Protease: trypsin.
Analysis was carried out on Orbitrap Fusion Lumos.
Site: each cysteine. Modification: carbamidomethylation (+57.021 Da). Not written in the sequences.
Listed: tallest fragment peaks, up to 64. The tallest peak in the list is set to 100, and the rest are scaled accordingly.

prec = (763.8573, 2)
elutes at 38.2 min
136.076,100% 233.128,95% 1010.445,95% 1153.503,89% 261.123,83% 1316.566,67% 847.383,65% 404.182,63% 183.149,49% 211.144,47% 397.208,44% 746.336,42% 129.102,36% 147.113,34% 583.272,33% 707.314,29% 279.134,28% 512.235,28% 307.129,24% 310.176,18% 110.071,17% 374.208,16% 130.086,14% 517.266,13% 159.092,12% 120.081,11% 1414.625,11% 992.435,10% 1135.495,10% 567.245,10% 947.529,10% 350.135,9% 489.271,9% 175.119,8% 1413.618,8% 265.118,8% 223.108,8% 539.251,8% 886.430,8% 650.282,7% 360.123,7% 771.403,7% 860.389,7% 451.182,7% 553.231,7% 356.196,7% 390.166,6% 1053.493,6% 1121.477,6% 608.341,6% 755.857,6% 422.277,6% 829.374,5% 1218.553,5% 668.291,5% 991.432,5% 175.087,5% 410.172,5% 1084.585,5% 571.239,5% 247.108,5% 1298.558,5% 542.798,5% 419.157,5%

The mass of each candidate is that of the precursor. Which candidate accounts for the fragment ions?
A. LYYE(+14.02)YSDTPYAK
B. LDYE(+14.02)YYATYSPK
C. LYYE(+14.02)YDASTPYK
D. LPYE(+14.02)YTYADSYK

(D)

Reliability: 90%
Peak labels:
  136.076 imm. Y
  233.128 PY-CO internal
  1010.445 y8
  1153.503 y9
  261.123 PY internal
  1316.566 y10
  847.383 y7
  404.182 PYE(+14.02) internal
  183.149 a2
  211.144 b2
  397.208 y3
  746.336 y6
  129.102 y1-H2O
  147.113 y1
  583.272 y5
  707.314 y11^2
  279.134 YE(+14.02)-CO internal
  512.235 y4
  307.129 YE(+14.02) internal
  310.176 y2
  374.208 b3
  130.086 y1-NH3
  517.266 b4
  1414.625 y11 iso1
  992.435 y8-H2O
  1135.495 y9-H2O
  567.245 PYE(+14.02)Y internal
  350.135 YAD internal
  489.271 a4
  1413.618 y11
  265.118 YT internal
  451.182 TYAD internal
  356.196 b3-H2O
  829.374 y7-H2O
  668.291 PYE(+14.02)YT internal
  571.239 YE(+14.02)YT internal
  247.108 YT-H2O internal
  1298.558 y10-H2O